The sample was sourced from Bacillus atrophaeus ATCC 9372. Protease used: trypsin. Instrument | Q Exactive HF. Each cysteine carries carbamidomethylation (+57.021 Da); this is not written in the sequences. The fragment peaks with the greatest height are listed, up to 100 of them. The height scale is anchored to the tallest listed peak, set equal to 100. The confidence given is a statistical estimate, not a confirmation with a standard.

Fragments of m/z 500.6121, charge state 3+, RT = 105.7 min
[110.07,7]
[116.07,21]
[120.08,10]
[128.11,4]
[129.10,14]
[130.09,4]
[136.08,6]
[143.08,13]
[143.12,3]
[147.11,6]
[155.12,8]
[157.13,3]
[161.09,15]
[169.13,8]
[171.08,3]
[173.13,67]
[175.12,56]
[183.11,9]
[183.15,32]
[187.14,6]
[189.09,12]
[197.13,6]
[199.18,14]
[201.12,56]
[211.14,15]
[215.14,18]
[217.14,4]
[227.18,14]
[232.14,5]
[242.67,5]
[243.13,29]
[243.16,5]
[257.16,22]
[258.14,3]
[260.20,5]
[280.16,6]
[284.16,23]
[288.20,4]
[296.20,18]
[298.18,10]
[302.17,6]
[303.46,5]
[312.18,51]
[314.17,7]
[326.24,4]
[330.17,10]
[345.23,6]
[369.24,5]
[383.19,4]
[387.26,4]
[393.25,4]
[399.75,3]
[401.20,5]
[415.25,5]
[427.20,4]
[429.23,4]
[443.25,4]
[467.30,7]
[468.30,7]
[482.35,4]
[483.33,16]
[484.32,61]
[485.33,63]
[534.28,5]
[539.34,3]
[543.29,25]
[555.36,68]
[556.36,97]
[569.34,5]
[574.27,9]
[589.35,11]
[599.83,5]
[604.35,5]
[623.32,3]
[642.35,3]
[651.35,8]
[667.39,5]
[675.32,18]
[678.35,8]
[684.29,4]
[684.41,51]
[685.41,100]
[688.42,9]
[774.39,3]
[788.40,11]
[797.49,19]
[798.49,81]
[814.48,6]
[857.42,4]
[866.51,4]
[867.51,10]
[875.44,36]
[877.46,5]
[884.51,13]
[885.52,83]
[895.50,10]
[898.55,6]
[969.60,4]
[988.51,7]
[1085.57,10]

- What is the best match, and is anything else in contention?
  - STILPLSLTFDHR (99%)

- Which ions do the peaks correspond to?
  110.07: immonium H, 120.08: immonium F, 161.09: a2, 171.08: b2-H2O, 175.12: y1, 189.09: b2, 280.16: internal PLS-H2O, 284.16: b3-H2O, 298.18: internal PLS, 302.17: b3, 312.18: y2, 387.26: a4, 415.25: b4, 427.20: y3, 534.28: y9-H2O++, 543.29: y9++, 574.27: y4, 599.83: y10++, 675.32: y5, 788.40: y6, 857.42: y7-H2O, 875.44: y7, 988.51: y8, 1085.57: y9
Likely interfering peptide: SGIFKAPIVTDILK [z=3] - 147.11: y1, 258.14: b3, 260.20: y2, 589.35: y5, 604.35: b6, 688.42: y6, 814.48: b8, 898.55: y8, 969.60: y9